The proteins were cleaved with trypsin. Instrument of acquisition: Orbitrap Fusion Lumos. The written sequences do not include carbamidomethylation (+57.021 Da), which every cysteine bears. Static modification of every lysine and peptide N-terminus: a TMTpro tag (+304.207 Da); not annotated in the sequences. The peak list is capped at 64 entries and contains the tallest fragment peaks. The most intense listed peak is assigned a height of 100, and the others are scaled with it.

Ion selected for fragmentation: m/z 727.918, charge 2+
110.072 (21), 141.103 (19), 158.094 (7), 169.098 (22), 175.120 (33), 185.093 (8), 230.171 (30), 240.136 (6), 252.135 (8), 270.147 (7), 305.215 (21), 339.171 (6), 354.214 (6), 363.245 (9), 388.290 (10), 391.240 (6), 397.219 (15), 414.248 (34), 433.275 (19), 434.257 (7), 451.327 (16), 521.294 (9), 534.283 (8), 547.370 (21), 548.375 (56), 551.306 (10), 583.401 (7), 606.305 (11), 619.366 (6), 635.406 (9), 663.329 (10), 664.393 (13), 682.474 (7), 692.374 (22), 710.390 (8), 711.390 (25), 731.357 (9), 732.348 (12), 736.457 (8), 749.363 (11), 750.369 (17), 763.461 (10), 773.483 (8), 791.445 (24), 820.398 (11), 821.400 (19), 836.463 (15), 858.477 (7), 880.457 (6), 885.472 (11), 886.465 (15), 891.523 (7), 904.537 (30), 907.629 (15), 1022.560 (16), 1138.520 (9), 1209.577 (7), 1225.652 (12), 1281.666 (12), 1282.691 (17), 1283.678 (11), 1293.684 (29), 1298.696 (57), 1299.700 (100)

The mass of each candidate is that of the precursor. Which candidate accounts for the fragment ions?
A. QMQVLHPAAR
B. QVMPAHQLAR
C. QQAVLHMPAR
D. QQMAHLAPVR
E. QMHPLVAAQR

Chosen: A (QMQVLHPAAR).

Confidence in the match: firm
Fragment ions:
- 110.072: immonium H
- 158.094: y1-NH3
- 175.120: y1
- 240.136: PAA internal
- 305.215: intact tag
- 397.219: y4-NH3
- 414.248: y4
- 433.275: b1
- 521.294: b6²⁺
- 534.283: y5-NH3
- 551.306: y5
- 664.393: y6
- 692.374: b3
- 763.461: y7
- 791.445: b4
- 891.523: y8
- 904.537: b5
- 1022.560: y9
Probably mixed in: EGDGSATTDAAPATSPK (3+, m/z 728.72): y2 548.375, b3 606.305, y3 635.406, b4 663.329, y4 736.457, b6 821.400, b9 1138.520